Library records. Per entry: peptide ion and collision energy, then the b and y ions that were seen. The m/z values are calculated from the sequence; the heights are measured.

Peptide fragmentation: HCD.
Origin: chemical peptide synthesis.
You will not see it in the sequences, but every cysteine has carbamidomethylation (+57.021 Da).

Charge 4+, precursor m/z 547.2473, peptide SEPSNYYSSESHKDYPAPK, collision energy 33
* (147.113,40.4) <y1>
* (217.082,47.3) <b2>
* (244.166,74.3) <y2>
* (315.203,5.0) <y3>
* (412.255,11.5) <y4>
* (449.218,7.8) <y12^3>
* (478.253,8.8) <y8^2>
* (515.210,7.9) <b5>
* (521.769,11.6) <y9^2>
* (575.319,17.1) <y5>
* (629.807,22.2) <y11^2>
* (657.302,43.2) <y17^3>
* (673.323,100.0) <y12^2>
* (678.273,18.7) <b6>
* (754.854,42.4) <y13^2>
* (818.441,14.5) <y7>
* (836.386,13.8) <y14^2>
* (893.408,25.8) <y15^2>
* (936.924,30.4) <y16^2>
* (955.500,5.6) <y8>
* (1042.532,7.4) <y9>
* (1345.638,6.6) <y12>

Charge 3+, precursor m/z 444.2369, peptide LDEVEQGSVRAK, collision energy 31
* (147.113,26.2) <y1>
* (218.150,6.3) <y2>
* (229.118,46.2) <b2>
* (358.161,13.7) <b3>
* (373.219,10.6) <y7^2>
* (374.251,5.8) <y3>
* (437.741,24.3) <y8^2>
* (473.319,9.5) <y4>
* (487.275,28.0) <y9^2>
* (551.796,39.1) <y10^2>
* (557.280,6.1) <b10^2>
* (560.352,6.4) <y5>
* (609.310,100.0) <y11^2>
* (617.373,55.1) <y6>
* (745.432,28.4) <y7>
* (874.474,28.4) <y8>

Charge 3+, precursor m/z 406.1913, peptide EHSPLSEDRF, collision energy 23
* (166.086,9.9) <y1>
* (267.109,6.4) <b2>
* (282.642,1.8) <b5^2>
* (283.632,1.6) <y4^2>
* (322.187,5.8) <y2>
* (326.158,4.1) <b6^2>
* (327.148,15.5) <y5^2>
* (354.141,7.4) <b3>
* (437.214,32.5) <y3>
* (451.194,22.3) <b4>
* (526.244,1.3) <b9^2>
* (564.278,24.8) <b5>
* (566.257,39.7) <y4>
* (651.310,2.0) <b6>
* (653.289,100.0) <y5>
* (766.373,1.3) <y6>

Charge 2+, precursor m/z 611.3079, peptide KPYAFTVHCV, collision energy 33
* (118.086,4.6) <y1>
* (226.155,34.3) <b2>
* (278.117,97.1) <y2>
* (389.218,10.5) <b3>
* (415.176,100.0) <y3>
* (460.255,10.2) <b4>
* (472.753,28.3) <b8^2>
* (514.244,14.2) <y4>
* (547.260,23.9) <y9^2>
* (552.768,27.4) <b9^2>
* (607.324,8.2) <b5>
* (615.292,14.3) <y5>
* (708.372,8.1) <b6>
* (762.360,15.1) <y6>
* (807.440,39.3) <b7>
* (833.397,25.8) <y7>
* (944.499,18.1) <b8>
* (996.461,19.6) <y8>
* (1093.514,40.2) <y9>
* (1104.530,1.4) <b9>

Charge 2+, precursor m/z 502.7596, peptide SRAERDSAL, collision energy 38
* (132.102,43.8) <y1>
* (203.139,16.7) <y2>
* (244.140,11.8) <b2>
* (300.664,18.8) <b5^2>
* (358.178,100.0) <b6^2>
* (401.694,12.5) <b7^2>
* (437.212,19.6) <b8^2>
* (444.220,19.9) <b4>
* (459.244,6.0) <y8^2>
* (561.299,16.9) <y5>
* (690.342,13.0) <y6>
* (761.379,73.9) <y7>

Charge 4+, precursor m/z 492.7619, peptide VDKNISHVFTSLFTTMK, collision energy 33
* (147.113,55.6) <y1>
* (215.103,13.1) <b2>
* (278.153,51.1) <y2>
* (314.162,18.6) <y5^2>
* (379.201,52.1) <y3>
* (397.711,28.2) <b7^2>
* (447.246,26.5) <b8^2>
* (457.241,5.6) <b4>
* (480.249,100.0) <y4>
* (520.780,15.2) <b9^2>
* (564.298,4.8) <b15^3>
* (570.325,4.6) <b5>
* (571.304,14.8) <b10^2>
* (614.820,23.1) <b11^2>
* (627.317,90.5) <y5>
* (657.357,6.0) <b6>
* (671.362,4.9) <b12^2>
* (740.401,11.6) <y6>
* (794.416,20.5) <b7>
* (795.420,5.8) <b14^2>
* (893.484,13.6) <b8>
* (1040.552,4.8) <b9>

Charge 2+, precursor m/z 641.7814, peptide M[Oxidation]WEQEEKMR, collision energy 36
* (175.119,26.4) <y1>
* (306.159,8.6) <y2>
* (334.122,28.4) <b2>
* (434.254,26.3) <y3>
* (463.165,17.2) <b3>
* (563.297,18.7) <y4>
* (568.264,8.9) <y8^2>
* (692.340,36.0) <y5>
* (820.398,65.7) <y6>
* (949.441,100.0) <y7>
* (1135.520,28.3) <y8>

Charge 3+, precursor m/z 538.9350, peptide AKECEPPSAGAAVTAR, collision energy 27
* (175.119,6.1) <y1>
* (200.139,7.6) <b2>
* (223.640,4.1) <y4^2>
* (246.156,5.5) <y2>
* (259.158,4.1) <y5^2>
* (294.677,4.9) <y6^2>
* (323.188,2.5) <y7^2>
* (329.182,2.9) <b3>
* (347.204,54.0) <y3>
* (358.158,17.3) <b6^2>
* (358.706,2.8) <y8^2>
* (406.684,9.0) <b7^2>
* (446.272,80.9) <y4>
* (450.200,11.2) <b8^2>
* (450.749,13.4) <y10^2>
* (485.719,10.5) <b9^2>
* (489.213,3.7) <b4>
* (499.275,48.3) <y11^2>
* (514.229,28.3) <b10^2>
* (517.309,97.8) <y5>
* (549.748,19.2) <b11^2>
* (585.266,9.3) <b12^2>
* (588.346,31.6) <y6>
* (618.255,42.9) <b5>
* (634.801,2.3) <b13^2>
* (645.368,100.0) <y7>
* (715.308,19.3) <b6>
* (716.405,27.3) <y8>
* (803.437,27.7) <y9>
* (899.393,20.9) <b8>
* (900.490,8.2) <y10>
* (970.430,13.2) <b9>
* (1027.451,18.3) <b10>
* (1098.488,7.2) <b11>
* (1169.526,4.6) <b12>

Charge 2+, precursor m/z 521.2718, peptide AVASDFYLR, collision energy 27
* (171.113,55.1) <b2>
* (175.119,3.2) <y1>
* (242.150,9.2) <b3>
* (288.203,2.2) <y2>
* (299.671,0.2) <y4^2>
* (329.182,1.6) <b4>
* (357.184,0.3) <y5^2>
* (400.701,0.9) <y6^2>
* (436.219,2.4) <y7^2>
* (444.209,0.7) <b5>
* (451.266,5.4) <y3>
* (485.753,1.4) <y8^2>
* (591.277,0.2) <b6>
* (598.335,13.0) <y4>
* (713.362,13.1) <y5>
* (754.341,0.1) <b7>
* (800.394,31.9) <y6>
* (867.425,0.1) <b8>
* (871.431,100.0) <y7>
* (970.499,0.9) <y8>

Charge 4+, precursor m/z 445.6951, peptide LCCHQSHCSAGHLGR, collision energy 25
* (175.119,2.1) <y1>
* (232.140,9.7) <y2>
* (241.645,4.7) <y4^2>
* (270.156,0.9) <y5^2>
* (274.122,13.5) <b2>
* (286.109,0.6) <b4^2>
* (305.675,1.2) <y6^2>
* (332.159,3.3) <y9^3>
* (345.224,20.4) <y3>
* (349.191,2.8) <y7^2>
* (350.139,0.7) <b5^2>
* (361.170,3.8) <y10^3>
* (390.813,1.0) <b9^3>
* (403.856,2.3) <y11^3>
* (429.206,12.2) <y8^2>
* (449.543,18.3) <y12^3>
* (462.184,2.7) <b7^2>
* (479.185,8.7) <b12^3>
* (482.283,2.7) <y4>
* (497.735,7.6) <y9^2>
* (502.886,97.4) <y13^3>
* (539.305,6.3) <y5>
* (541.251,7.6) <y10^2>
* (542.200,1.1) <b8^2>
* (556.230,100.0) <y14^3>
* (571.212,2.0) <b4>
* (585.716,1.0) <b9^2>
* (605.281,5.7) <y11^2>
* (610.342,4.3) <y6>
* (649.745,10.7) <b11^2>
* (673.810,5.2) <y12^2>
* (697.374,7.2) <y7>
* (718.274,4.1) <b12^2>
* (786.302,0.8) <b6>
* (857.405,3.7) <y8>

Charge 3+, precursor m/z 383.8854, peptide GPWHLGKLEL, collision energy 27
* (132.102,56.4) <y1>
* (155.081,49.4) <b2>
* (239.614,7.7) <b4^2>
* (261.145,8.6) <y2>
* (296.156,16.4) <b5^2>
* (388.714,6.5) <b7^2>
* (405.248,53.2) <y7^2>
* (478.220,13.7) <b4>
* (498.287,100.0) <y8^2>
* (509.777,10.7) <b9^2>
* (546.814,11.2) <y9^2>
* (559.345,61.2) <y5>
* (591.304,9.3) <b5>
* (672.429,51.7) <y6>
* (809.488,26.0) <y7>

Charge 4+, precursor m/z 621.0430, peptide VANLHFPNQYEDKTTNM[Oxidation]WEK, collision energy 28
* (147.113,9.9) <y1>
* (171.113,33.4) <b2>
* (276.155,5.1) <y2>
* (341.687,2.2) <b6^2>
* (447.235,4.9) <b8^2>
* (462.235,9.2) <y3>
* (487.550,1.9) <y11^3>
* (511.264,8.7) <b9^2>
* (527.255,5.8) <y8^2>
* (535.299,8.9) <b5>
* (584.769,15.6) <y9^2>
* (600.602,6.5) <y14^3>
* (649.290,24.0) <y10^2>
* (682.367,19.1) <b6>
* (695.311,26.5) <y16^3>
* (730.822,36.1) <y11^2>
* (733.005,11.8) <y17^3>
* (771.020,71.5) <y18^3>
* (794.699,100.0) <y19^3>
* (794.851,11.6) <y12^2>
* (824.361,9.9) <y6>
* (851.872,8.4) <y13^2>
* (893.463,6.9) <b8>
* (900.399,38.6) <y14^2>
* (925.408,14.2) <y7>
* (973.933,17.0) <y15^2>
* (1021.521,6.6) <b9>
* (1042.463,7.3) <y16^2>